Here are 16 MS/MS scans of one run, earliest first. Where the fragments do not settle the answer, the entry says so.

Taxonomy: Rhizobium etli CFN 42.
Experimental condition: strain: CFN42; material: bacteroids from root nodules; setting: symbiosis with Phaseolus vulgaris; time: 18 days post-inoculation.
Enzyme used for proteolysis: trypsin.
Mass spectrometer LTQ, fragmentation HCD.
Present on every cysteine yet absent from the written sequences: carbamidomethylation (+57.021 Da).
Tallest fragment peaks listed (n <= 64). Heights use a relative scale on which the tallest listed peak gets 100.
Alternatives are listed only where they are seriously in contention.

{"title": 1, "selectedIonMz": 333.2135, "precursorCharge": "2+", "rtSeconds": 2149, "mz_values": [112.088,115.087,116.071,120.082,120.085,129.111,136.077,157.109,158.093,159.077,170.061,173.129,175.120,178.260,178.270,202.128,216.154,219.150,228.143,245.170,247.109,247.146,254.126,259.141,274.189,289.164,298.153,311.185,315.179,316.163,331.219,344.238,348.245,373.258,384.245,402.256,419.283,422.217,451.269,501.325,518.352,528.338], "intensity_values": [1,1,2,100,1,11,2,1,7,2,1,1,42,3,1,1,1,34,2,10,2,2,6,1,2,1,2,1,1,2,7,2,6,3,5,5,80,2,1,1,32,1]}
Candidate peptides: unassigned
Measured neutral mass: 664.412 Da

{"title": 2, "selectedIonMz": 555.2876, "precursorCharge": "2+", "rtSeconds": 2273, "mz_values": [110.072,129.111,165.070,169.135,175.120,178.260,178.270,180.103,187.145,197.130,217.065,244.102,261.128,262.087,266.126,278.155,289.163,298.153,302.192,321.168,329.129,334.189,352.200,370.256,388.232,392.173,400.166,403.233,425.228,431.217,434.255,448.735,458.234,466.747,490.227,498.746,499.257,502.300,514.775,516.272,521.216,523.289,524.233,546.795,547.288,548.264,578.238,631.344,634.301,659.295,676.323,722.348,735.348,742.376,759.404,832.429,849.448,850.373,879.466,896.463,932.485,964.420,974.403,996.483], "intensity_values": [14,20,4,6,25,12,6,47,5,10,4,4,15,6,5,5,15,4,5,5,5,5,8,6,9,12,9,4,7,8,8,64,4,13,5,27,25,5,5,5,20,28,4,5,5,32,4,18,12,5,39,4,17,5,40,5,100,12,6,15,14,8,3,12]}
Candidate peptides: unknown
Measured neutral mass: 1108.561 Da
Part of the spectrum fits: M(+15.99)NDTIEGCR [z=2] - y(1)+ 175.120, b(2)+ 262.087, y(3)+ 392.173, y(4)+ 521.216, y(5)+ 634.301, y(6)+ 735.348, y(7)+ 850.373, y(8)+ 964.420

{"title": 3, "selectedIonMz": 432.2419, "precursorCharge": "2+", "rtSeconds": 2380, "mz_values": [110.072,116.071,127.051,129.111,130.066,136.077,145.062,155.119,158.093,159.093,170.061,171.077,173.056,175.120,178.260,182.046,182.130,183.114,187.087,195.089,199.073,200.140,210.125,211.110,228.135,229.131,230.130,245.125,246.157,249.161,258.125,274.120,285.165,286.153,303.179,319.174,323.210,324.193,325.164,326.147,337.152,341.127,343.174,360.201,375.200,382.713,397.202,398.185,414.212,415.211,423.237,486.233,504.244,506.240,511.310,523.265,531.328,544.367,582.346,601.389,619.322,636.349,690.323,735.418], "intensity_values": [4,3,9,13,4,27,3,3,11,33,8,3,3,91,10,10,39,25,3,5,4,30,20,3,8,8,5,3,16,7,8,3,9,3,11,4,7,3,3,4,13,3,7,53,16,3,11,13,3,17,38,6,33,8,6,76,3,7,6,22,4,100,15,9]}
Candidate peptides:
1. QVLYGQR - 0.90
Modifications: none; Chemical formula: C38H62N12O11; Calculated monoisotopic mass: 862.4661 Da; Measured neutral mass: 862.469 Da
Assignments:
636.349,y(5)+
175.120,y(1)+
523.265,y(4)+
360.201,y(3)+
423.237,p-H2O++
200.140,a(2)+
136.077,Y immonium
210.125,b(2)-H2O+
158.093,y(1)-NH3+
303.179,y(2)+
735.418,y(6)+
228.135,b(2)+
506.240,y(4)-NH3+
323.210,b(3)-H2O+
343.174,y(3)-NH3+
619.322,y(5)-NH3+
286.153,y(2)-NH3+
324.193,b(3)-NH3+
211.110,b(2)-NH3+

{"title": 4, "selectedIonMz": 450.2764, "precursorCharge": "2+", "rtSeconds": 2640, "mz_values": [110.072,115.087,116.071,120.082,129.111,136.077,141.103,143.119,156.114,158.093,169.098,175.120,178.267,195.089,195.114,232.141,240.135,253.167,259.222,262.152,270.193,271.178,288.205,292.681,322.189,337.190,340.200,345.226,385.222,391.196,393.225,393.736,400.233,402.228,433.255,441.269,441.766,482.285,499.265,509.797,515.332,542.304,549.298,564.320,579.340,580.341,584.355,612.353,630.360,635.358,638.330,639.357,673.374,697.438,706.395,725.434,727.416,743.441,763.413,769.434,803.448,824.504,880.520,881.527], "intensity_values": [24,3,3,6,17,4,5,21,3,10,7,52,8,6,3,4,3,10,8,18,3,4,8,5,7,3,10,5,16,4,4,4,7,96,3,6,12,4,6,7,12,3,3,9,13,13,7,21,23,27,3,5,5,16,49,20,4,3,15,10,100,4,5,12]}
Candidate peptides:
1. LRDNLLR - 0.90
Modifications: none; Chemical formula: C38H70N14O11; Calculated monoisotopic mass: 898.5348 Da; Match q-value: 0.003; Measured neutral mass: 898.538 Da
Assignments:
175.120,y(1)+
630.360,y(5)+
612.353,b(5)+
725.434,b(6)+
697.438,a(6)+
385.222,b(3)+
441.766,p-NH3++
515.332,y(4)+
253.167,b(2)-NH3+
158.093,y(1)-NH3+
769.434,y(6)-NH3+
288.205,y(2)+
584.355,a(5)+
499.265,b(4)+
441.269,p-H2O++
393.736,y(6)++
271.178,y(2)-NH3+
270.193,b(2)+

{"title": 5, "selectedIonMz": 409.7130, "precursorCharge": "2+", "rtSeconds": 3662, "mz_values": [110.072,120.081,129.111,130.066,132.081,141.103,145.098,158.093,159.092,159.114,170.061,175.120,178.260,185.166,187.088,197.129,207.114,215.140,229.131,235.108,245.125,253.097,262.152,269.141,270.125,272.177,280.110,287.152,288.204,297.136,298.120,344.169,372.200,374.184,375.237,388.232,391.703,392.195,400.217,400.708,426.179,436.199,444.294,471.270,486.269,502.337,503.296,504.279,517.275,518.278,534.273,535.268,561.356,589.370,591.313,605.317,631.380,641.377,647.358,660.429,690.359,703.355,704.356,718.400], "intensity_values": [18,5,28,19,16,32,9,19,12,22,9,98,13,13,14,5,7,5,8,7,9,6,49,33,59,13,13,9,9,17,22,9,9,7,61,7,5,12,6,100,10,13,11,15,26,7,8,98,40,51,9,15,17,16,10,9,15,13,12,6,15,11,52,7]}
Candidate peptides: no reliable match
Measured neutral mass: 817.411 Da

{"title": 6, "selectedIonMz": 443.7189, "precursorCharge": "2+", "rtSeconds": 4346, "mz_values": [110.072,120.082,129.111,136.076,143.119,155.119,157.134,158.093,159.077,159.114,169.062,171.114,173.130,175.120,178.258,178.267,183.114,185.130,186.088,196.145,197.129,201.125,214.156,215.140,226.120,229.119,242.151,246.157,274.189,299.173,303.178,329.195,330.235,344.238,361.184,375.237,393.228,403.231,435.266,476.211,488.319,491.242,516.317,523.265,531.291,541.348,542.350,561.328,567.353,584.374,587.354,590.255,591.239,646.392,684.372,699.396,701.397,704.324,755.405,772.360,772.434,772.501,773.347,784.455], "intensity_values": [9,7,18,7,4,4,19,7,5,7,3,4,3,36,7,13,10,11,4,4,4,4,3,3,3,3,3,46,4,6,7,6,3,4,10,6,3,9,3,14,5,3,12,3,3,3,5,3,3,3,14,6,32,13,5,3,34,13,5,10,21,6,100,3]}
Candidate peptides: not identified
Measured neutral mass: 885.423 Da
Part of the spectrum fits: LANALLDR [z=2] - y(1)+ 175.120, b(2)+ 185.130, b(3)+ 299.173, y(3)+ 403.231, y(4)+ 516.317, y(5)+ 587.354, y(6)+ 701.397, y(7)+ 772.434

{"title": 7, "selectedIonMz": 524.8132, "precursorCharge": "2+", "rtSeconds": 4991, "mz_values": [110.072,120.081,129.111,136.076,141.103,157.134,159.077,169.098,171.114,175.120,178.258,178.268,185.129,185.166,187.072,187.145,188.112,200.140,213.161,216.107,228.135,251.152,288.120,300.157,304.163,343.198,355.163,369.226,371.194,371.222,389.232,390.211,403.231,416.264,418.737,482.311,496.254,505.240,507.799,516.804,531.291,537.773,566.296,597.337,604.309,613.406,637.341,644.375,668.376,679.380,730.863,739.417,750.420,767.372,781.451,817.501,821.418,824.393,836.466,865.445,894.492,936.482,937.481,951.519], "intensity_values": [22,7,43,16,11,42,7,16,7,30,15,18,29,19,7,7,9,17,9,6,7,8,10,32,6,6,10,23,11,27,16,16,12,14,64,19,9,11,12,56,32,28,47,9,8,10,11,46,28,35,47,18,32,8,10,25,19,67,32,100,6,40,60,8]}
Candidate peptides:
1. LVPAADIPPR - 0.99
Modifications: none; Chemical formula: C48H81N13O13; Calculated monoisotopic mass: 1047.6077 Da; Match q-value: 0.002; Measured neutral mass: 1047.612 Da
Assignments:
418.737,y(8)++
836.466,y(8)+
175.120,y(1)+
668.376,y(6)+
369.226,y(3)+
185.166,a(2)+
482.311,y(4)+
739.417,y(7)+
597.337,y(5)+
213.161,b(2)+
Likely interfering peptide: LADALYVER [z=2] - b(2)+ 185.129, b(3)+ 300.157, y(2)+ 304.163, b(4)+ 371.194, y(3)+ 403.231, y(4)+ 566.296, y(5)+ 679.380, y(6)+ 750.420, y(7)+ 865.445, y(8)+ 936.482

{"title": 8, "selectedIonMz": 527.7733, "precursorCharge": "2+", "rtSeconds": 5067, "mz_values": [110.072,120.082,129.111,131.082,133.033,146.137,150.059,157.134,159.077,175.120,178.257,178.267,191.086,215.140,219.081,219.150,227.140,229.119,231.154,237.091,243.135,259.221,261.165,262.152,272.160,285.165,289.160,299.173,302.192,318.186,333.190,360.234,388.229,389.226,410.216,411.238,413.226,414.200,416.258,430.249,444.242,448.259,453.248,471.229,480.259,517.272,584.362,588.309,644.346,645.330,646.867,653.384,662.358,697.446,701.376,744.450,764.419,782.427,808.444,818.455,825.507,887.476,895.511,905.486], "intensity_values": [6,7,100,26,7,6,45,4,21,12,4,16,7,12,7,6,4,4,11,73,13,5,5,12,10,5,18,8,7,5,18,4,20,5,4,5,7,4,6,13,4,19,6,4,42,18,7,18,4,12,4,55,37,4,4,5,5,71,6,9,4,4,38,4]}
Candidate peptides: unassigned
Measured neutral mass: 1053.532 Da

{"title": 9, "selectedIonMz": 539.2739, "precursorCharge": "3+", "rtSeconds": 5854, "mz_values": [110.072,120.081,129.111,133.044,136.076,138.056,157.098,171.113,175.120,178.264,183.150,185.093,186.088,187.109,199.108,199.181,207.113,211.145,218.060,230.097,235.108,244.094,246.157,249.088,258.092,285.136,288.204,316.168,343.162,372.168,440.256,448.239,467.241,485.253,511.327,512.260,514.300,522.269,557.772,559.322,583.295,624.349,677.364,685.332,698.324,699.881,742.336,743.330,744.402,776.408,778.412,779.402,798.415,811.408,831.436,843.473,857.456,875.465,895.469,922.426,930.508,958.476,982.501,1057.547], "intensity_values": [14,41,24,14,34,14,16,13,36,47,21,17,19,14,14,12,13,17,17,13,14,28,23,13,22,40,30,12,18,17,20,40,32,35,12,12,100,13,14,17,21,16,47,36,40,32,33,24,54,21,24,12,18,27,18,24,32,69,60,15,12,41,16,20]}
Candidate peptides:
1. GQVTAVFAVGMDHGAR - 0.30
Measured neutral mass: 1614.800 Da
Assignments:
120.081,F immonium
175.120,y(1)+
743.330,y(7)+
246.157,y(2)+
186.088,b(2)+
372.168,y(7)++
110.072,H immonium
930.508,b(10)+
Likely interfering peptide: FHSIPCPTYPEIR [z=3] - b(2)+ 285.136, y(2)+ 288.204, b(4)+ 485.253, y(4)+ 514.300, y(5)+ 677.364, b(6)+ 742.336, y(6)+ 778.412, y(7)+ 875.465

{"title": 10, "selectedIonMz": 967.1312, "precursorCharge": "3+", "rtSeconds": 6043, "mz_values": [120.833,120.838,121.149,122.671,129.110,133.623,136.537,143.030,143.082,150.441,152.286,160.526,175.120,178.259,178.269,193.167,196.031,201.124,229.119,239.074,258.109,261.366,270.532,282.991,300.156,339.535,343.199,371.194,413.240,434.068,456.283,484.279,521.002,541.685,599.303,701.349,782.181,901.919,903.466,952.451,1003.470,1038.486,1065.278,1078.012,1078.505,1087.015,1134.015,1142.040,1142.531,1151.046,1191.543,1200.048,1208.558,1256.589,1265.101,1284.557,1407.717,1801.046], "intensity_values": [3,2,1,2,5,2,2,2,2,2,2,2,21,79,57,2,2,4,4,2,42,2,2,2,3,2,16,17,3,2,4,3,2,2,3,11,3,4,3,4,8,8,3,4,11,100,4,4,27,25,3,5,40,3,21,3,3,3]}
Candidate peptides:
1. AADLLDQPATTGATGDRNWHYVAQGDR - 0.90
Modifications: none; Chemical formula: C123H187N39O43; Calculated monoisotopic mass: 2898.3645 Da; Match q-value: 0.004; Measured neutral mass: 2898.372 Da
Assignments:
1087.015,y(20)++
258.109,b(3)+
1208.558,y(22)++
1142.531,y(21)-NH3++
1151.046,y(21)++
1265.101,y(23)++
175.120,y(1)+
371.194,b(4)+
343.199,a(4)+
701.349,y(11)++
1078.505,y(20)-NH3++
1038.486,y(19)++
1200.048,y(22)-NH3++
456.283,a(5)+
1078.012,y(20)-H2O++
201.124,DL-CO internal
1142.040,y(21)-H2O++
952.451,y(17)++
901.919,y(16)++
229.119,DL internal
1256.589,y(23)-NH3++
413.240,ADLL internal
300.156,ADL internal
484.279,b(5)+
599.303,b(6)+
143.082,b(2)+

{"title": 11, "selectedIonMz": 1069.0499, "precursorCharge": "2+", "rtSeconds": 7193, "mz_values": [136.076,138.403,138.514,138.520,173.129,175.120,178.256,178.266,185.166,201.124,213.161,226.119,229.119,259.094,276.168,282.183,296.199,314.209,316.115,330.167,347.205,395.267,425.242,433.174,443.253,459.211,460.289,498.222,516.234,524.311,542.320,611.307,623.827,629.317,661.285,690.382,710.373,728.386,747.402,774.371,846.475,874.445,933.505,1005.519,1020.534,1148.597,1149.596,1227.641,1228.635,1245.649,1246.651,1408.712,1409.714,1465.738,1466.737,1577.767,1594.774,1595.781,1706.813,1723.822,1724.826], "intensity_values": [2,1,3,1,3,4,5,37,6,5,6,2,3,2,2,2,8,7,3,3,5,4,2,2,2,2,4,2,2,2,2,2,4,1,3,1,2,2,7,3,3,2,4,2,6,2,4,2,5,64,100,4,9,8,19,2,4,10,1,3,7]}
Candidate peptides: unassigned
Measured neutral mass: 2136.085 Da
Part of the spectrum fits: LVTVEEGYPQSSVGTEIATR [z=2] - y(1)+ 175.120, b(2)+ 213.161, y(2)+ 276.168, b(3)+ 314.209, y(3)+ 347.205, y(4)+ 460.289, b(5)+ 542.320, y(6)+ 690.382, b(7)+ 728.386, y(7)+ 747.402, y(9)+ 933.505, y(10)+ 1020.534, y(11)+ 1148.597, y(12)+ 1245.649, y(13)+ 1408.712, y(14)+ 1465.738, y(15)+ 1594.774, y(16)+ 1723.822

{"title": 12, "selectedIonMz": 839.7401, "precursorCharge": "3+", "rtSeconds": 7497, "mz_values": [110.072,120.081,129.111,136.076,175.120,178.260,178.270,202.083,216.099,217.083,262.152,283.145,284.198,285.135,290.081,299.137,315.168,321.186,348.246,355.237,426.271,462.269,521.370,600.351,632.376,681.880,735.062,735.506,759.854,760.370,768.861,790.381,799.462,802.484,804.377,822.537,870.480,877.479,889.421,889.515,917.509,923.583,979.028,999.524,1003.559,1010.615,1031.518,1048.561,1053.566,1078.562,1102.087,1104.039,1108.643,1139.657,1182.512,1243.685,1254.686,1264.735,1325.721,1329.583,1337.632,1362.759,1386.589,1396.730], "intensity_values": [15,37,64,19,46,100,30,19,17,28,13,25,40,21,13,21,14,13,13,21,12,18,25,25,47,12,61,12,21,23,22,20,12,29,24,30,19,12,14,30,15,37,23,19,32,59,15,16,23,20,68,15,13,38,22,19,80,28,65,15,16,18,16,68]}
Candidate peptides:
1. FYTDRPESEGFGQNSGLGLSISR - 0.99
Modifications: none; Chemical formula: C109H165N31O38; Calculated monoisotopic mass: 2516.1932 Da; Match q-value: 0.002; Measured neutral mass: 2516.198 Da
Assignments:
632.376,y(6)+
175.120,y(1)+
284.198,LGL internal
120.081,F immonium
1003.559,y(10)+
889.515,y(9)+
802.484,y(8)+
283.145,a(2)+
1182.512,b(10)+
136.076,Y immonium
462.269,y(4)+
1104.039,y(21)++
1329.583,b(11)+
315.168,SGLG internal
262.152,y(2)+

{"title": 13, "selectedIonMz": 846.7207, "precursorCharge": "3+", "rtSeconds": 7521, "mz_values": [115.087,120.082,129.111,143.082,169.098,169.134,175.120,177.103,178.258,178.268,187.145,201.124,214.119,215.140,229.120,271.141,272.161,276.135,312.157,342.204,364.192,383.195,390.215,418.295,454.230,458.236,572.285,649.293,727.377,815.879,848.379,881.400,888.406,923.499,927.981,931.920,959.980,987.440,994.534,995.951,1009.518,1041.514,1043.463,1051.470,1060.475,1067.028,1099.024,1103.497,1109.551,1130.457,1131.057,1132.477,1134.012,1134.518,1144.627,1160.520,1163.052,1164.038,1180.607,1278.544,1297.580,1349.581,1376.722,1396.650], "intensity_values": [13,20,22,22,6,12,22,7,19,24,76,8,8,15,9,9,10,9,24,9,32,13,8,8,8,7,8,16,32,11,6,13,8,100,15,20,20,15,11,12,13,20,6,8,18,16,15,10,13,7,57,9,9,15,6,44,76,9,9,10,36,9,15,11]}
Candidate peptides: unknown
Measured neutral mass: 2537.140 Da

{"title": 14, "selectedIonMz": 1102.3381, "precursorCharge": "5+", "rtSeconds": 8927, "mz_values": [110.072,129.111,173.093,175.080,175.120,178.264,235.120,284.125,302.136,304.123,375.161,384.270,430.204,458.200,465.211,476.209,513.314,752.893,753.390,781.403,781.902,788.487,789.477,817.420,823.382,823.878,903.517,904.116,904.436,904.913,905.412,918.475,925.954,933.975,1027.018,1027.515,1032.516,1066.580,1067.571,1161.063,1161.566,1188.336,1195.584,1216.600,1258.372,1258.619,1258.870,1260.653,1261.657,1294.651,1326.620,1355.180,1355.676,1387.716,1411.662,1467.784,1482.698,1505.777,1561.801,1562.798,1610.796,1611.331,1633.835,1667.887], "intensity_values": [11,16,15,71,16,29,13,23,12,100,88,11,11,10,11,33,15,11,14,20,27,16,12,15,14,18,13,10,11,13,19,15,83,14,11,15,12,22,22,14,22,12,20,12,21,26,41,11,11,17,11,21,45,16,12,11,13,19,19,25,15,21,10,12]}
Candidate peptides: unknown
Measured neutral mass: 5506.654 Da

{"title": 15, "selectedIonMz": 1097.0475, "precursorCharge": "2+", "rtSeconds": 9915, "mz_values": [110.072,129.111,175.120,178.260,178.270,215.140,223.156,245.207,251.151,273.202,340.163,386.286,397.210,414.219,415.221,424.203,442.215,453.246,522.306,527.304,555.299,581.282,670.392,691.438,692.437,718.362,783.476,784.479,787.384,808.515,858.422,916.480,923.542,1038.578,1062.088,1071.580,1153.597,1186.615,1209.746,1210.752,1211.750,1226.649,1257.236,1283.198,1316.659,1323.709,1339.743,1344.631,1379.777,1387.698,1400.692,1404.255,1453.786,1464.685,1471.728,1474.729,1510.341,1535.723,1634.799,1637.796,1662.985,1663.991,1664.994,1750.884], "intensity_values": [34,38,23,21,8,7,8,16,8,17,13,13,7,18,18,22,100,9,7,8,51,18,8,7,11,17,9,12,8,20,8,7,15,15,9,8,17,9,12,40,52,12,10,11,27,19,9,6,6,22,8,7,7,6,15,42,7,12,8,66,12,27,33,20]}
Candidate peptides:
1. GGPSFIVAM(+15.99)MDATAASAPEVVR - 0.60
2. GGPSFIVAMM(+15.99)DATAASAPEVVR - 0.10
The doubt is over which residue is modified.
Measured neutral mass: 2192.080 Da
Assignments (best match):
175.120,y(1)+
1471.728,y(15)-CH4SO+
1535.723,y(15)+
1186.615,y(12)+
670.392,y(6)+
1634.799,y(16)+
1071.580,y(11)+
858.422,b(9)-H2O+
1400.692,y(14)-CH4SO+
1464.685,y(14)+

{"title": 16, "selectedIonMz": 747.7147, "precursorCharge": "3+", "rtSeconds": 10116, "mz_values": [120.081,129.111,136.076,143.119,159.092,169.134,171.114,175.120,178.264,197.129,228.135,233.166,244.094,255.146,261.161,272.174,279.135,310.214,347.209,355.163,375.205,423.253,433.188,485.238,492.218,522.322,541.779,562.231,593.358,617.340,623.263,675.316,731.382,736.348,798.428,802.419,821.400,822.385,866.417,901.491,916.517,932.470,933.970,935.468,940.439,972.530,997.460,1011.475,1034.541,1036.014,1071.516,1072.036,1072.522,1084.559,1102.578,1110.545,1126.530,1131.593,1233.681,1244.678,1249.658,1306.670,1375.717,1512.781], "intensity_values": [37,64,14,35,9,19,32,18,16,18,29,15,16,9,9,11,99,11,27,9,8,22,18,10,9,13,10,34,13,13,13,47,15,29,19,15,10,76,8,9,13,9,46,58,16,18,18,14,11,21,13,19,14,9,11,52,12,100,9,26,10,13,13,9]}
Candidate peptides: not identified
Measured neutral mass: 2240.122 Da